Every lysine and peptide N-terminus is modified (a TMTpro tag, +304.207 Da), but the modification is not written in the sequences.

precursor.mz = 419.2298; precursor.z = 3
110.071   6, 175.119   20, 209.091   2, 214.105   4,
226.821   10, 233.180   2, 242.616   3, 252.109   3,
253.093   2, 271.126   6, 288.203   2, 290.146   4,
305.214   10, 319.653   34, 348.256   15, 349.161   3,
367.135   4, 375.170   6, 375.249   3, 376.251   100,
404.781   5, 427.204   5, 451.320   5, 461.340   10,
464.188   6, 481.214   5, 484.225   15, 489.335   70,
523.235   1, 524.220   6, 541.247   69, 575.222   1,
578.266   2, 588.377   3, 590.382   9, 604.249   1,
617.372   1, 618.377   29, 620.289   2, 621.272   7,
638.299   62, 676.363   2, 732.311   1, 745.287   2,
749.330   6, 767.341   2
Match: ALEPGGHDR
Certainty: confident
Not ruled out: nothing close
Modified residues: only the fixed ones; Theoretical neutral mass: 1254.6641 Da; Share of listed intensity explained: 92%
Peak labels: 175.119 -> y1; 290.146 -> y2; 427.204 -> y3; 214.105 -> y3++; 484.225 -> y4; 242.616 -> y4++; 541.247 -> y5; 271.126 -> y5++; 638.299 -> y6; 319.653 -> y6++; 767.341 -> y7; 376.251 -> b1; 489.335 -> b2; 618.377 -> b3; 523.235 -> y5-H2O; 524.220 -> y5-NH3; 620.289 -> y6-H2O; 621.272 -> y6-NH3; 749.330 -> y7-H2O; 375.170 -> y7-H2O++; 348.256 -> a1; 461.340 -> a2; 590.382 -> a3; 252.109 -> internal GGH; 253.093 -> internal HD; 349.161 -> internal PGGH; 367.135 -> internal GGHD; 464.188 -> internal PGGHD; 110.071 -> Imm-H; 305.214 -> whole tag

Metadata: Peptides were generated by digestion with trypsin. For these measurements the instrument was Orbitrap Fusion Lumos.